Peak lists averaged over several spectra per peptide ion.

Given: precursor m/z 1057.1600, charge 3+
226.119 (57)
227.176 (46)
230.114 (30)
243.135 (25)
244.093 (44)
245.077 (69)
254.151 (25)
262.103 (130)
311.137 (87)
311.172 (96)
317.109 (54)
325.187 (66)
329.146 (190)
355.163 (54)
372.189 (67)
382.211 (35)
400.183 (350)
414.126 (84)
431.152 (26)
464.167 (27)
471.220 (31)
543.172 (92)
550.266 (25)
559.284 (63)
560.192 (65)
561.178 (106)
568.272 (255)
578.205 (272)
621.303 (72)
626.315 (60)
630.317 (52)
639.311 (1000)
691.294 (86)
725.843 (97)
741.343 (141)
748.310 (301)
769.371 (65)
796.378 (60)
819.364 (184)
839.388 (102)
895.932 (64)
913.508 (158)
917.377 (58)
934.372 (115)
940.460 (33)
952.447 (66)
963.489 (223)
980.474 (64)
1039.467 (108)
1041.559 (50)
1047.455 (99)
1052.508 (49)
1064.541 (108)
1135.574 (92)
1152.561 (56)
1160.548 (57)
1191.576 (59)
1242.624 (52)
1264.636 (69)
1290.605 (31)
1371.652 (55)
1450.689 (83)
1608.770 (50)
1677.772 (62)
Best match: AAGEAPAAPQ[Deamidated]VTAEDASASLAELLN[Deamidated]AGLGGSDNE
Reliability: favoured
Also possible: AAGEAPAAPQVTAEDASASLAELLN[Deamidated]AGLGGSDN[Deamidated]E (outside chance)
The doubt is over which residue is modified.
Source protein: DNA-directed RNA polymerase subunit beta' (rpoC, P0A8T7)
Matched peaks, assuming the first:
* 262.103 = y2
* 464.167 = y4
* 578.205 = y6
* 691.294 = y7
* 748.310 = y8
* 934.372 = y10
* 1047.455 = y11
* 1160.548 = y12
* 329.146 = b4
* 400.183 = b5
* 568.272 = b7
* 639.311 = b8
* 244.093 = y2-H2O
* 245.077 = y2-NH3
* 560.192 = y6-H2O
* 561.178 = y6-NH3
* 311.137 = b4-H2O
* 550.266 = b7-H2O
* 621.303 = b8-H2O
* 372.189 = a5
* 227.176 = int(LL)
* 230.114 = int(ASA)
* 243.135 = int(EL)
* 311.172 = int(APAA)
* 317.109 = int(SDN)
* 355.163 = int(GEAP)

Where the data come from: Origin (species): Escherichia coli. MS2 fragmentation method: HCD.